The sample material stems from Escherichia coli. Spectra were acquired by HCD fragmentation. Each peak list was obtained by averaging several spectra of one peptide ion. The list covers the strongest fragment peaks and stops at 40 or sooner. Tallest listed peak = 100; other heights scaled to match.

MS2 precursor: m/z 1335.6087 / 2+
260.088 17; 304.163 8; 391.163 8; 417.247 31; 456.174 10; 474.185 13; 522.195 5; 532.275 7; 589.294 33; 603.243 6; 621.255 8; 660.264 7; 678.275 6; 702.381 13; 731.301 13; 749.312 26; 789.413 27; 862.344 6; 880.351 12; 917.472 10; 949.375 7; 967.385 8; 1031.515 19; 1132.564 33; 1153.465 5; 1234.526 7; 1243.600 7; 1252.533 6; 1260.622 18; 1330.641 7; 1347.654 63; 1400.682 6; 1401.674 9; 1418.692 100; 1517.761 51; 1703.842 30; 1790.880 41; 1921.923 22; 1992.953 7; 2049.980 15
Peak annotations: y2 304.163; y3 417.247; y4 532.275; y5 589.294; y6 702.381; y7 789.413; y8 917.472; y9 1031.515; y10 1132.564; y11 1260.622; y12 1347.654; y13 1418.692; y14 1517.761; y15 1703.842; y16 1790.880; y17 1921.923; y18 1992.953; y19 2049.980; b3 260.088; b5 474.185; b6 621.255; b7 678.275; b8 749.312; b9 880.351; b10 967.385; b11 1153.465; b12 1252.533; y11-NH3 1243.600; y13-H2O 1400.682; y13-NH3 1401.674; b5-H2O 456.174; b6-H2O 603.243; b7-H2O 660.264; b8-H2O 731.301; b9-H2O 862.344; b10-H2O 949.375; b12-H2O 1234.526; int(DFGA) 391.163
Ranking:
  SGDVDFGAMSWVASQTNQSLGDLER (0.99)
Chemical formula: C112H172N32O42S | Calculated mass: 2669.2028 Da